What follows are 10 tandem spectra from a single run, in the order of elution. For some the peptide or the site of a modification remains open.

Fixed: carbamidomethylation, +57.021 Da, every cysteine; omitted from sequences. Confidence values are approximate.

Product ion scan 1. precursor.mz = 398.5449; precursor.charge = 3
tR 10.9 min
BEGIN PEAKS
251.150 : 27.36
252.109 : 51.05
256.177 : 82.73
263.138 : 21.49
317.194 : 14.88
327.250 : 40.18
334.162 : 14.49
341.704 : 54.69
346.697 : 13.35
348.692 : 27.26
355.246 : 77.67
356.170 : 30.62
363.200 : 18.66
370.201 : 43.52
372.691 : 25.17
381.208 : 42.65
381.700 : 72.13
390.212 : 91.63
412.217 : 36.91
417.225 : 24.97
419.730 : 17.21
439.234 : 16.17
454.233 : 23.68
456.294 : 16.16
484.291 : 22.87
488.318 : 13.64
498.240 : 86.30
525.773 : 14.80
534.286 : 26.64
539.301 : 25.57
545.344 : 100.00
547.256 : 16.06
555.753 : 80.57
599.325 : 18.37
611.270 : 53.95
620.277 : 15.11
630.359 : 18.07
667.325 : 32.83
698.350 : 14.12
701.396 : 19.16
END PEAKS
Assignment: unassigned

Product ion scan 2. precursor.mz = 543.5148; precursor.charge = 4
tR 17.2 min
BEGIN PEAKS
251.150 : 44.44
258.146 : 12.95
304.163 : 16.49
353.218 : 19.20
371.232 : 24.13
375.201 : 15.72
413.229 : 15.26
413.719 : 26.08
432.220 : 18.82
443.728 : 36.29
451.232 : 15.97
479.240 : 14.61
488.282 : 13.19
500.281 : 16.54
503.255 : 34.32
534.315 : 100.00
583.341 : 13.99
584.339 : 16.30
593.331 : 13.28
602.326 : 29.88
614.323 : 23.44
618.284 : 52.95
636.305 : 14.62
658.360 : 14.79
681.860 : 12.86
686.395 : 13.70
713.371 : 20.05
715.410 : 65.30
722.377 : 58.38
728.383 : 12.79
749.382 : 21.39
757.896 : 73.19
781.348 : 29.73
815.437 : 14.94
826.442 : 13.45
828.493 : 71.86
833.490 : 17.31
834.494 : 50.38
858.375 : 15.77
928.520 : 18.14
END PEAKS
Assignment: LEAHPEPKPDLYYDAQER (good, 90%)
PTMs: none
Formula: C97H143N25O32
Protein's organism: Myxococcus xanthus
Specificity: one end was not made by the enzyme
Stretches of unproven order: L1-H4, P5-L11, E17-R18
Peak labels:
BEGIN PEAKS
251.150 : 44.44 (?)
258.146 : 12.95 (?)
304.163 : 16.49 (y2)
353.218 : 19.20 (?)
371.232 : 24.13 (?)
375.201 : 15.72 (?)
413.229 : 15.26 (?)
413.719 : 26.08 (?)
432.220 : 18.82 (y3)
443.728 : 36.29 (?)
451.232 : 15.97 (b4)
479.240 : 14.61 (?)
488.282 : 13.19 (?)
500.281 : 16.54 (?)
503.255 : 34.32 (y4)
534.315 : 100.00 (?)
583.341 : 13.99 (?)
584.339 : 16.30 (?)
593.331 : 13.28 (?)
602.326 : 29.88 (?)
614.323 : 23.44 (b11++)
618.284 : 52.95 (y5)
636.305 : 14.62 (?)
658.360 : 14.79 (?)
681.860 : 12.86 (?)
686.395 : 13.70 (?)
713.371 : 20.05 (?)
715.410 : 65.30 (?)
722.377 : 58.38 (?)
728.383 : 12.79 (?)
749.382 : 21.39 (?)
757.896 : 73.19 (?)
781.348 : 29.73 (y6)
815.437 : 14.94 (?)
826.442 : 13.45 (?)
828.493 : 71.86 (?)
833.490 : 17.31 (?)
834.494 : 50.38 (?)
858.375 : 15.77 (?)
928.520 : 18.14 (?)
END PEAKS

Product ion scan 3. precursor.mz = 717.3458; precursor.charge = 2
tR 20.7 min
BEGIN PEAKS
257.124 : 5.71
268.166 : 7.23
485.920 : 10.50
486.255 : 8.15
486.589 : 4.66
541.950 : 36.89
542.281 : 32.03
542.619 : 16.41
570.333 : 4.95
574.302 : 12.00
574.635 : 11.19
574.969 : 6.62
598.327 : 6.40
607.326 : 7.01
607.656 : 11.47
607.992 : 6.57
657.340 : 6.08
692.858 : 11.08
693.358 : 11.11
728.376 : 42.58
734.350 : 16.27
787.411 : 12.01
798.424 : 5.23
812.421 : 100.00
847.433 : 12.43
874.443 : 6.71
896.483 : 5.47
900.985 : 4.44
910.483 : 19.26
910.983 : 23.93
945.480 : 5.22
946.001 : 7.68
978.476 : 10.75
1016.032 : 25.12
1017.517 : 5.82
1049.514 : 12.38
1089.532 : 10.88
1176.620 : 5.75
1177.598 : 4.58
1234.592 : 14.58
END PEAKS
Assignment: AQGQAMLGAAEGMAK (good, 90%)
PTMs: none
Formula: C58H100N18O20S2
Protein's organism: Myxococcus xanthus
Specificity: one end was not made by the enzyme
Stretches of unproven order: A1-Q2, G8-K15
Peak labels:
BEGIN PEAKS
257.124 : 5.71 (b3)
268.166 : 7.23 (?)
485.920 : 10.50 (?)
486.255 : 8.15 (?)
486.589 : 4.66 (?)
541.950 : 36.89 (?)
542.281 : 32.03 (?)
542.619 : 16.41 (?)
570.333 : 4.95 (?)
574.302 : 12.00 (?)
574.635 : 11.19 (?)
574.969 : 6.62 (?)
598.327 : 6.40 (?)
607.326 : 7.01 (?)
607.656 : 11.47 (?)
607.992 : 6.57 (?)
657.340 : 6.08 (?)
692.858 : 11.08 (?)
693.358 : 11.11 (?)
728.376 : 42.58 (?)
734.350 : 16.27 (y8)
787.411 : 12.01 (?)
798.424 : 5.23 (?)
812.421 : 100.00 (?)
847.433 : 12.43 (y9)
874.443 : 6.71 (?)
896.483 : 5.47 (?)
900.985 : 4.44 (?)
910.483 : 19.26 (?)
910.983 : 23.93 (?)
945.480 : 5.22 (?)
946.001 : 7.68 (?)
978.476 : 10.75 (y10)
1016.032 : 25.12 (?)
1017.517 : 5.82 (?)
1049.514 : 12.38 (y11)
1089.532 : 10.88 (?)
1176.620 : 5.75 (?)
1177.598 : 4.58 (?)
1234.592 : 14.58 (y13)
END PEAKS

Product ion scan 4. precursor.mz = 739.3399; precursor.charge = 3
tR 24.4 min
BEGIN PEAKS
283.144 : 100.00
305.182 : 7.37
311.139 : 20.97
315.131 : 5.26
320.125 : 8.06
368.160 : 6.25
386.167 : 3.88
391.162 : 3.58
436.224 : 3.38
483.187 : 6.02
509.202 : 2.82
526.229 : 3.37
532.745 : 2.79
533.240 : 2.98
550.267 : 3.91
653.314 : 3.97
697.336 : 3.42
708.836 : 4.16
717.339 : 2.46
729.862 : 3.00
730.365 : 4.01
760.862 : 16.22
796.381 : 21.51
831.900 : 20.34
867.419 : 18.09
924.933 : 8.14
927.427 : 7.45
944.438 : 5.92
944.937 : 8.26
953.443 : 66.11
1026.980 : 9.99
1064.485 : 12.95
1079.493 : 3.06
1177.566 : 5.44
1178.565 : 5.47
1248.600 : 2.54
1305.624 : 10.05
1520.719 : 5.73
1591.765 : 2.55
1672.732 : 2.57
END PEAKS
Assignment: YFGDAAASQGALHETFNMASK (firm, 99%)
PTMs: none
Formula: C97H142N26O32S
Protein's organism: Myxococcus xanthus
Specificity: one end was not made by the enzyme
Stretches of unproven order: E14-T15, A19-K21
Peak labels:
BEGIN PEAKS
283.144 : 100.00 (a2)
305.182 : 7.37 (y3)
311.139 : 20.97 (b2)
315.131 : 5.26 (int GDAA)
320.125 : 8.06 (int FGD)
368.160 : 6.25 (b3)
386.167 : 3.88 (?)
391.162 : 3.58 (int FGDA)
436.224 : 3.38 (y4)
483.187 : 6.02 (b4)
509.202 : 2.82 (?)
526.229 : 3.37 (?)
532.745 : 2.79 (y9++)
533.240 : 2.98 (y5-NH3)
550.267 : 3.91 (y5)
653.314 : 3.97 (y12++)
697.336 : 3.42 (y6)
708.836 : 4.16 (y13-NH3++)
717.339 : 2.46 (y13++)
729.862 : 3.00 (?)
730.365 : 4.01 (?)
760.862 : 16.22 (y14++)
796.381 : 21.51 (y15++)
831.900 : 20.34 (y16++)
867.419 : 18.09 (y17++)
924.933 : 8.14 (y18++)
927.427 : 7.45 (y8)
944.438 : 5.92 (y19-H2O++)
944.937 : 8.26 (y19-NH3++)
953.443 : 66.11 (y19++)
1026.980 : 9.99 (y20++)
1064.485 : 12.95 (y9)
1079.493 : 3.06 (?)
1177.566 : 5.44 (y10)
1178.565 : 5.47 (y10 isotope)
1248.600 : 2.54 (y11)
1305.624 : 10.05 (y12)
1520.719 : 5.73 (y14)
1591.765 : 2.55 (y15)
1672.732 : 2.57 (?)
END PEAKS

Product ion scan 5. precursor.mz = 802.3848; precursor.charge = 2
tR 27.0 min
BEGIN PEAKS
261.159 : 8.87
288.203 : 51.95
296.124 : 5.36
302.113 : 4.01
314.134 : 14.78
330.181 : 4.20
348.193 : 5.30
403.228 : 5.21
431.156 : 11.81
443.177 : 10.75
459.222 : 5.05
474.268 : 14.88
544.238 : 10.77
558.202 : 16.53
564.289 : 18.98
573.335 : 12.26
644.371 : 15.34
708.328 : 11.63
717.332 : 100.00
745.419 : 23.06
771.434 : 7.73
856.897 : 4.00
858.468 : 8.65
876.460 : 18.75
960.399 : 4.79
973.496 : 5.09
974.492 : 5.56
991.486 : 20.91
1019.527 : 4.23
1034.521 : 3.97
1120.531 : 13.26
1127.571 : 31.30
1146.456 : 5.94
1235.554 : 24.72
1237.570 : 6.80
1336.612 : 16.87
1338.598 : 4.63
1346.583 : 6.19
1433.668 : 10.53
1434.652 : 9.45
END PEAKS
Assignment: GLPTDEDMTAVADLR (firm, 99%)
PTMs: none
Formula: C66H110N18O26S
Protein's organism: Myxococcus xanthus
Specificity: one end was not made by the enzyme
Stretches of unproven order: G1-L2, L14-R15
Peak labels:
BEGIN PEAKS
261.159 : 8.87 (?)
288.203 : 51.95 (y2)
296.124 : 5.36 (int PTD-H2O)
302.113 : 4.01 (?)
314.134 : 14.78 (int PTD)
330.181 : 4.20 (?)
348.193 : 5.30 (?)
403.228 : 5.21 (y3)
431.156 : 11.81 (?)
443.177 : 10.75 (int PTDE)
459.222 : 5.05 (?)
474.268 : 14.88 (y4)
544.238 : 10.77 (?)
558.202 : 16.53 (int PTDED)
564.289 : 18.98 (?)
573.335 : 12.26 (y5)
644.371 : 15.34 (y6)
708.328 : 11.63 (y13-H2O++)
717.332 : 100.00 (y13++)
745.419 : 23.06 (y7)
771.434 : 7.73 (?)
856.897 : 4.00 (?)
858.468 : 8.65 (?)
876.460 : 18.75 (y8)
960.399 : 4.79 (b9)
973.496 : 5.09 (?)
974.492 : 5.56 (?)
991.486 : 20.91 (y9)
1019.527 : 4.23 (?)
1034.521 : 3.97 (?)
1120.531 : 13.26 (y10)
1127.571 : 31.30 (?)
1146.456 : 5.94 (?)
1235.554 : 24.72 (y11)
1237.570 : 6.80 (?)
1336.612 : 16.87 (y12)
1338.598 : 4.63 (?)
1346.583 : 6.19 (?)
1433.668 : 10.53 (y13)
1434.652 : 9.45 (?)
END PEAKS

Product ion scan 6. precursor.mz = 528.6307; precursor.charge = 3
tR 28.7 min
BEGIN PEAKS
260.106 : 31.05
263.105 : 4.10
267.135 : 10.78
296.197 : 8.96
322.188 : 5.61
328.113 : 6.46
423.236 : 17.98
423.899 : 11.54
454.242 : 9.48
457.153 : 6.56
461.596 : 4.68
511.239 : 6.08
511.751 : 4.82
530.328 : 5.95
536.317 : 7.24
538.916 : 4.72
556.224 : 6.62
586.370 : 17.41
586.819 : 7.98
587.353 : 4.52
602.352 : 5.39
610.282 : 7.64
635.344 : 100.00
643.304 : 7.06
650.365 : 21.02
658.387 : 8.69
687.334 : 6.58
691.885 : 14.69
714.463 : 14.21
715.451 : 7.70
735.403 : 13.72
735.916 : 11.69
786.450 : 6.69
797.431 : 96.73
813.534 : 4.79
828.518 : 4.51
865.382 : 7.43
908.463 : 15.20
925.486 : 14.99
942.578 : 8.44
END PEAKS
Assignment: LSLPDDEVKGLLAGR via the M+1 peak (firm, 99%)
PTMs: none
Formula: C69H119N19O23
Protein's organism: Myxococcus xanthus
Stretches of unproven order: G10-R15
Peak labels:
BEGIN PEAKS
260.106 : 31.05 (?)
263.105 : 4.10 (?)
267.135 : 10.78 (?)
296.197 : 8.96 (b3-H2O)
322.188 : 5.61 (?)
328.113 : 6.46 (int PDD)
423.236 : 17.98 (?)
423.899 : 11.54 (y12+++)
454.242 : 9.48 (?)
457.153 : 6.56 (?)
461.596 : 4.68 (y13+++)
511.239 : 6.08 (?)
511.751 : 4.82 (?)
530.328 : 5.95 (?)
536.317 : 7.24 (?)
538.916 : 4.72 (?)
556.224 : 6.62 (int PDDEV)
586.370 : 17.41 (y6)
586.819 : 7.98 (y11++)
587.353 : 4.52 (?)
602.352 : 5.39 (?)
610.282 : 7.64 (?)
635.344 : 100.00 (y12++)
643.304 : 7.06 (?)
650.365 : 21.02 (?)
658.387 : 8.69 (?)
687.334 : 6.58 (?)
691.885 : 14.69 (y13++)
714.463 : 14.21 (y7)
715.451 : 7.70 (?)
735.403 : 13.72 (y14++)
735.916 : 11.69 (?)
786.450 : 6.69 (?)
797.431 : 96.73 (?)
813.534 : 4.79 (y8)
828.518 : 4.51 (?)
865.382 : 7.43 (?)
908.463 : 15.20 (?)
925.486 : 14.99 (?)
942.578 : 8.44 (y9)
END PEAKS

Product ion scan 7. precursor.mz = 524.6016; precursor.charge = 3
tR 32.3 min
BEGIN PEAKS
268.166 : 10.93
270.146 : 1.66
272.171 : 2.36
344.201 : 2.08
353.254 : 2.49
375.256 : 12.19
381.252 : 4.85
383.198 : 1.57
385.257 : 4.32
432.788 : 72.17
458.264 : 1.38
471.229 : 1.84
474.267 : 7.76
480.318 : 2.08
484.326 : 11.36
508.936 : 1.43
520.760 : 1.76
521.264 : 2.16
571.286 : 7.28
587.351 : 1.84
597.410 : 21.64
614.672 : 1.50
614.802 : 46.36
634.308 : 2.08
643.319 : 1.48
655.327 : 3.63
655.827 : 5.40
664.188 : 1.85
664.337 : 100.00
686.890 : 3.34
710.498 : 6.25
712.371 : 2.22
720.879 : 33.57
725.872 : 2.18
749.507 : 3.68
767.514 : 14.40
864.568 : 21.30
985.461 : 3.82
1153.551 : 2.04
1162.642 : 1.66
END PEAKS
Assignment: not identified

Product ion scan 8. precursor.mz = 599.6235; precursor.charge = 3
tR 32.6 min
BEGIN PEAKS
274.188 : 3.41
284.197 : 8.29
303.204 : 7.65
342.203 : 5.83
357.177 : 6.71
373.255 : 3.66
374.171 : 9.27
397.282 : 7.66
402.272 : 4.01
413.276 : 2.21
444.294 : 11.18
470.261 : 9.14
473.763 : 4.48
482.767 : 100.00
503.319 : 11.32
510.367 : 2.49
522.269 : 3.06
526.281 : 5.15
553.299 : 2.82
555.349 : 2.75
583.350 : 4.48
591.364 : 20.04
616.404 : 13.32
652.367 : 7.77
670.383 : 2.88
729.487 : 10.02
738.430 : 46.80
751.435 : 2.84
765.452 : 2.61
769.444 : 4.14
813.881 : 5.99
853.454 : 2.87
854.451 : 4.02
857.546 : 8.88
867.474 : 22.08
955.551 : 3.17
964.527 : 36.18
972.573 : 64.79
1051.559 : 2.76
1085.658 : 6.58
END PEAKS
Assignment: unidentified

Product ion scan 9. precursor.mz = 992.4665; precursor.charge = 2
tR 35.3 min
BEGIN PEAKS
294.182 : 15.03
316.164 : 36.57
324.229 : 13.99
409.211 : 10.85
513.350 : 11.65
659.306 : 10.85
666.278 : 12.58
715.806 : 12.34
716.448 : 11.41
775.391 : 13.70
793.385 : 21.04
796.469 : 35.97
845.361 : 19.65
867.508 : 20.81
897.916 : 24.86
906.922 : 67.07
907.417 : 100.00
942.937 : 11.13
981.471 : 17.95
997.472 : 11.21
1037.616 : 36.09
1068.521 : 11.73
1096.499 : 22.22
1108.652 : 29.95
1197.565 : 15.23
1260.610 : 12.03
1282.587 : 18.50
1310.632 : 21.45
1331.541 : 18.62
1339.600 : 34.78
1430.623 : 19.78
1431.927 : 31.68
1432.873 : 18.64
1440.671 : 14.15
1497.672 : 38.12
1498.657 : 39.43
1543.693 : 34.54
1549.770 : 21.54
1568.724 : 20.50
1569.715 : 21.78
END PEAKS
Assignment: VAPFAGTGWDAEMIQDFK via the M+1 peak (firm, 99%)
PTMs: none
Formula: C91H131N21O27S
Protein's organism: Myxococcus xanthus
Stretches of unproven order: V1-A2, P3-F4, A11-Q15, F17-K18
Peak labels:
BEGIN PEAKS
294.182 : 15.03 (y2)
316.164 : 36.57 (?)
324.229 : 13.99 (?)
409.211 : 10.85 (y3)
513.350 : 11.65 (?)
659.306 : 10.85 (?)
666.278 : 12.58 (?)
715.806 : 12.34 (?)
716.448 : 11.41 (?)
775.391 : 13.70 (?)
793.385 : 21.04 (?)
796.469 : 35.97 (?)
845.361 : 19.65 (?)
867.508 : 20.81 (?)
897.916 : 24.86 (y16-H2O++)
906.922 : 67.07 (y16++)
907.417 : 100.00 (y16++ isotope)
942.937 : 11.13 (?)
981.471 : 17.95 (y8)
997.472 : 11.21 (?)
1037.616 : 36.09 (?)
1068.521 : 11.73 (?)
1096.499 : 22.22 (y9)
1108.652 : 29.95 (?)
1197.565 : 15.23 (?)
1260.610 : 12.03 (?)
1282.587 : 18.50 (y10)
1310.632 : 21.45 (?)
1331.541 : 18.62 (?)
1339.600 : 34.78 (y11)
1430.623 : 19.78 (?)
1431.927 : 31.68 (?)
1432.873 : 18.64 (?)
1440.671 : 14.15 (y12)
1497.672 : 38.12 (y13)
1498.657 : 39.43 (?)
1543.693 : 34.54 (?)
1549.770 : 21.54 (?)
1568.724 : 20.50 (y14)
1569.715 : 21.78 (y14 isotope)
END PEAKS

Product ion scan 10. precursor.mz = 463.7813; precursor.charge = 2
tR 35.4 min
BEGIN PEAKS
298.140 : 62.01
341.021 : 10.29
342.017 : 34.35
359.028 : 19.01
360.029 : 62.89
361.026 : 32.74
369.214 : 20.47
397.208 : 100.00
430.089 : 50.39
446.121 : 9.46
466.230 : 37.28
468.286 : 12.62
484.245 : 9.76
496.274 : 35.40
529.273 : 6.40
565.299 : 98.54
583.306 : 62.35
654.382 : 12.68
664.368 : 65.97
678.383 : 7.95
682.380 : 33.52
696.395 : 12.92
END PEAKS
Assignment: VPEAVSVLL (good, 90%)
PTMs: none
Formula: C43H75N9O13
Protein's organism: Myxococcus xanthus
Specificity: one end was not made by the enzyme
Stretches of unproven order: V1-A4
Peak labels:
BEGIN PEAKS
298.140 : 62.01 (int PEA)
341.021 : 10.29 (?)
342.017 : 34.35 (?)
359.028 : 19.01 (?)
360.029 : 62.89 (?)
361.026 : 32.74 (?)
369.214 : 20.47 (a4)
397.208 : 100.00 (b4)
430.089 : 50.39 (?)
446.121 : 9.46 (?)
466.230 : 37.28 (?)
468.286 : 12.62 (?)
484.245 : 9.76 (?)
496.274 : 35.40 (b5)
529.273 : 6.40 (?)
565.299 : 98.54 (b6-H2O)
583.306 : 62.35 (b6)
654.382 : 12.68 (a7)
664.368 : 65.97 (b7-H2O)
678.383 : 7.95 (?)
682.380 : 33.52 (b7)
696.395 : 12.92 (?)
END PEAKS

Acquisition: The analysed material came from Myxococcus xanthus DK 1622. Recorded for this sample: strain: DK1622 background; material: cells. Proteins were cut into peptides with trypsin. How were the spectra acquired? On Orbitrap Exploris 480, using HCD.